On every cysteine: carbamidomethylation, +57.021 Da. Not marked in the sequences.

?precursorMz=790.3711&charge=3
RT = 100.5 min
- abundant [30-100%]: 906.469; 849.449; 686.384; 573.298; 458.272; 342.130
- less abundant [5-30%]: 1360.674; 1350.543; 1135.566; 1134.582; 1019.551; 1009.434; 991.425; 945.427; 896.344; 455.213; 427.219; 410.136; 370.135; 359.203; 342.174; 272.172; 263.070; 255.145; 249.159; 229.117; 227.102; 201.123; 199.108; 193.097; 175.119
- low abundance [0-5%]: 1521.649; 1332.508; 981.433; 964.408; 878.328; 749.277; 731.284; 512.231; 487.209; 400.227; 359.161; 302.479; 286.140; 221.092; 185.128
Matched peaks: 175.119 y1; 272.172 y2; 359.203 y3; 458.272 y4; 573.298 y5; 686.384 y6; 849.449 y7; 906.469 y8; 1019.551 y9; 1134.582 y10; 1360.674 y12; 749.277 b8; 896.344 b9; 1009.434 b10; 1350.543 b13; 255.145 y2-NH3; 342.174 y3-NH3; 370.135 b5-H2O; 878.328 b9-H2O; 945.427 b10-CH4SO; 991.425 b10-H2O; 981.433 a10; 193.097 internal GY-CO; 199.108 internal PE-CO; 201.123 internal EV-CO; 221.092 internal GY; 227.102 internal PE; 229.117 internal EV; 263.070 internal DM[Oxidation]; 286.140 internal GEV; 342.130 internal PED; 410.136 internal DM[Oxidation]F; 455.213 internal LPED; 512.231 internal PEDIG
Peptide: GGSGEVDM[Oxidation]FLPEDIGYIDVSPR
Confidence in the match: firm
Modifications: oxidation on M8 | Chemical formula: C103H157N25O37S | Theoretical neutral mass: 2368.0893 Da | Error: +0.9 ppm | Matched intensity: 93% | Cleavages seen: 13 of 21 | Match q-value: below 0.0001 | Precursor neutral mass: 2368.091 Da | Residues whose order the peaks leave open: G1-M8, P11-E12

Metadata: Organism: Microbacterium sp. Recorded for this sample: strain: HG3. Protein cleavage by trypsin. Instrument = Q Exactive HF.